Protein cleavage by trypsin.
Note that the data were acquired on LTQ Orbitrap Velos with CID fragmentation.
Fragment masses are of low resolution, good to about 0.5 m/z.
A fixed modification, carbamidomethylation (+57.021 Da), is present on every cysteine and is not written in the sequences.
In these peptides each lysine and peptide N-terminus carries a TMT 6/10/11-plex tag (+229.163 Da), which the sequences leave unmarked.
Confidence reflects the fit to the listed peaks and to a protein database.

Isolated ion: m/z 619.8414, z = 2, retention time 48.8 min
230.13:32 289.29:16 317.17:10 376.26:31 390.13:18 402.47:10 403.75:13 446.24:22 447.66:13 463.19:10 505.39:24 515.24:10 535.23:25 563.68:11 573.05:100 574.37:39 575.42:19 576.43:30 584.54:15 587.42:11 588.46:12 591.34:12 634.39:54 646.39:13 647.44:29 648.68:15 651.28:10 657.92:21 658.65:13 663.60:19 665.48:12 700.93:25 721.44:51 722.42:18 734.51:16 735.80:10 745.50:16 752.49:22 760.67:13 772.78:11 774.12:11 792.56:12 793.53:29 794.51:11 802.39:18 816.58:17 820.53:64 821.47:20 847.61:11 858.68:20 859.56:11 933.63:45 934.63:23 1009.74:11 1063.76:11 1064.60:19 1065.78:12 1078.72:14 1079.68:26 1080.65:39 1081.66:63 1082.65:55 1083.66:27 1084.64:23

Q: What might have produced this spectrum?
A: SEQFVIMR
Est. probability: 99%
Not ruled out: none found

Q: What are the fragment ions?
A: 665.48 (y5), 793.53 (y6), 317.17 (b1), 446.24 (b2), 574.37 (b3), 721.44 (b4), 820.53 (b5), 933.63 (b6), 1064.60 (b7), 289.29 (a1), 792.56 (a5), 575.42 (b3 isotope), 722.42 (b4 isotope), 794.51 (y6 isotope), 821.47 (b5 isotope), 934.63 (b6 isotope), 1065.78 (b7 isotope)

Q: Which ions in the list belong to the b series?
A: b1, b2, b3, b4, b5, b6 and b7.

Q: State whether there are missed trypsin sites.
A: Zero missed sites.